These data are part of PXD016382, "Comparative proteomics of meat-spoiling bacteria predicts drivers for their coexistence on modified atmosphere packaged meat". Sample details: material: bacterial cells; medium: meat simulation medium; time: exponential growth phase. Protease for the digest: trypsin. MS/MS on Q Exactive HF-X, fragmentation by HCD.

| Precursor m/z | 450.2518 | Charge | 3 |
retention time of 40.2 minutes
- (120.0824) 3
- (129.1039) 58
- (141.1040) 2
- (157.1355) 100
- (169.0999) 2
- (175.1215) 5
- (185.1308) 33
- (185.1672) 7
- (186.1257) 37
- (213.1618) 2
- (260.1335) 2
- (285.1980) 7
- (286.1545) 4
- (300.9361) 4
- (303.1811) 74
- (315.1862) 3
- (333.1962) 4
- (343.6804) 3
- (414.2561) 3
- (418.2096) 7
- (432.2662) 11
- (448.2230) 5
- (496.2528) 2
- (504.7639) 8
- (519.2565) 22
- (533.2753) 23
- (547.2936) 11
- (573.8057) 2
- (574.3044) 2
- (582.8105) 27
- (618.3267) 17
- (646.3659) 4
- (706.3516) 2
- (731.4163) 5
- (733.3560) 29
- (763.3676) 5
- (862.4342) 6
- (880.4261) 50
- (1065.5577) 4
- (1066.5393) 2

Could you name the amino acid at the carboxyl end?
Arginine (R)

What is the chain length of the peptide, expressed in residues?
Residue count: 12.

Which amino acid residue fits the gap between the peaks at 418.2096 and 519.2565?
Gap of 101.0469 observed, consistent with residue mass 101.0477 for threonine (T).

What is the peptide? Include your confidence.
ALVGKFDVTDQR (99%)

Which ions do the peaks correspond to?
175.1215 (y1 +R); 303.1811 (y2 +Q); 418.2096 (y3 +D); 519.2565 (y4 +T); 260.1335 (y4++); 618.3267 (y5 +V); 733.3560 (y6 +D); 880.4261 (y7 +F); 504.7639 (y8++ +K); 533.2753 (y9++ +G); 582.8105 (y10++ +V); 185.1308 (b2 +AL); 731.4163 (b7); 286.1545 (y2-NH3); 496.2528 (y8-NH3++); 573.8057 (y10-H2O++); 157.1355 (a2); 185.1672 (internal LV-CO); 186.1257 (internal GK); 213.1618 (internal LV); 285.1980 (internal VGK); 333.1962 (internal GKF); 432.2662 (internal VGKF); 448.2230 (internal GKFD); 120.0824 (imm(F)); 574.3044 (y10-H2O++ 13C)

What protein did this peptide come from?
Enolase (eno, A0AB35G0D6, Leuconostoc gelidum), residues 78 to 89; number of other genes with the same peptide: 1.

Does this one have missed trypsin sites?
Yes; the enzyme missed 1, after K5.